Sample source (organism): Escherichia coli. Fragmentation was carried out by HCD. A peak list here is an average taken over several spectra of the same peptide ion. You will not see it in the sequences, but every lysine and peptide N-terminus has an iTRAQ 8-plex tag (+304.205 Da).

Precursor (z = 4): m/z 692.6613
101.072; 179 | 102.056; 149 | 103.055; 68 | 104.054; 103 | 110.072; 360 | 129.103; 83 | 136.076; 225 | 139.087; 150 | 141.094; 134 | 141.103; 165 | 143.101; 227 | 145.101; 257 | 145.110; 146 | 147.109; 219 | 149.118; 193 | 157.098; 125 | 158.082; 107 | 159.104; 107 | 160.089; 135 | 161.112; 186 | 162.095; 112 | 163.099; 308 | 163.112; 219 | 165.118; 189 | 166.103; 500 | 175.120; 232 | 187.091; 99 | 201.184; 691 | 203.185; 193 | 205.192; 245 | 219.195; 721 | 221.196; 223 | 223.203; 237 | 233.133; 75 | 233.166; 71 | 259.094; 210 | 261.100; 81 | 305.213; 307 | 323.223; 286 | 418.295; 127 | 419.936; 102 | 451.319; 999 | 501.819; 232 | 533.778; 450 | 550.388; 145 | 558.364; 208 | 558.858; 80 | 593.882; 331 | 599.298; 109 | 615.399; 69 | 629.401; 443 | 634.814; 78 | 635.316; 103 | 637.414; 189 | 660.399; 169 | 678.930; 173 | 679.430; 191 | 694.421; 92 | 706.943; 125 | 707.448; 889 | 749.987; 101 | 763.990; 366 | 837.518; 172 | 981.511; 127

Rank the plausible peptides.
KHQIAAVGLFLGDGDSVK
Estimated probability: 99%
Also possible: none

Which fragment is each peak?
101.072 [imm(Q)], 110.072 [imm(H)], 305.213 [whole tag], 419.936 [b6+++], 451.319 [y1+], 501.819 [b3++], 550.388 [y2+], 558.364 [b4++], 558.858 [b4++ isotope], 593.882 [b5++], 615.399 [b12+++], 629.401 [b6++], 637.414 [y3+], 678.930 [b7++], 679.430 [b7++ isotope], 707.448 [b8++], 763.990 [b9++], 837.518 [b10++], 981.511 [y7+]